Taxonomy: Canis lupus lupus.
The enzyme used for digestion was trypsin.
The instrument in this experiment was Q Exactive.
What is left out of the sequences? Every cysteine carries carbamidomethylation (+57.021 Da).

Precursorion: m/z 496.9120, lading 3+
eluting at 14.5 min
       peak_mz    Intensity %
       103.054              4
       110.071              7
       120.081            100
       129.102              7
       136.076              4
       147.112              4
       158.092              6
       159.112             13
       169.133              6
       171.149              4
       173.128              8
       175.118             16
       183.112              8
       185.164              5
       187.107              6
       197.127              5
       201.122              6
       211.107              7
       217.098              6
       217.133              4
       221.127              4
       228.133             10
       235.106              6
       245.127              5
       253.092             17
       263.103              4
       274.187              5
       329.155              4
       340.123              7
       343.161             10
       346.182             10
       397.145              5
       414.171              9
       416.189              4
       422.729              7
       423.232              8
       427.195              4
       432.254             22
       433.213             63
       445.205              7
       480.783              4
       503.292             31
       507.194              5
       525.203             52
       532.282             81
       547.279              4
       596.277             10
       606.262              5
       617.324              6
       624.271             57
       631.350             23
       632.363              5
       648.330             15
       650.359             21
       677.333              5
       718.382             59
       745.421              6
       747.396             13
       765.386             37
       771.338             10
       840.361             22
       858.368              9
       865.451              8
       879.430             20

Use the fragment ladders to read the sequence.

Precursor: m/z 496.9120; charge: 3+; neutral mass: 1487.714 Da.

y series | from C-terminus | start H2O + H+ (19.018):
y1 175.118: +156.100 = R
y3 346.182: +171.064 = maybe G + N; order not shown
y4 433.213: +87.031 = S
y5 532.282: +99.069 = V
y6 631.350: +99.068 = V
y7 718.382: +87.032 = S
y8 865.451: +147.069 = F
Interval from the last y ion to the full peptide (MH+): 623.27 = unidentified residues

Stepping through the b ions from the N-terminus, beginning from a proton (1.007):
b2 253.092: +252.085 = maybe D + H; order not shown
b3 340.123: +87.031 = S
b4 397.145: +57.022 = G
b5 525.203: +128.058 = Q
b6 624.271: +99.068 = V
b7 771.338: +147.067 = F
b8 858.368: +87.030 = S

That gives <gap 252.085>SGQVFSVVS<gap 171.064>R; these steps do not settle the rest.

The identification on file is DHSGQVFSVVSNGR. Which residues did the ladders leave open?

252.085 Da is DH, whose residues add up to 252.086.
171.064 Da is NG, whose residues add up to 171.064.
The whole peptide comes to 1487.712 Da, against 1487.714 measured.

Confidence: 0.99
Interpreted peaks:
175.118 y1
346.182 y3
433.213 y4
532.282 y5
631.350 y6
718.382 y7
865.451 y8
253.092 b2
340.123 b3
397.145 b4
525.203 b5
263.103 b5^2
624.271 b6
771.338 b7
858.368 b8
158.092 y1-NH3
329.155 y3-NH3
416.189 y4-NH3
507.194 b5-H2O
606.262 b6-H2O
840.361 b8-H2O
596.277 a6
159.112 int(SV-CO)
187.107 int(SV)
217.098 int(FS-H2O)
228.133 int(QV)
235.106 int(FS)
110.071 immonium H
120.081 immonium F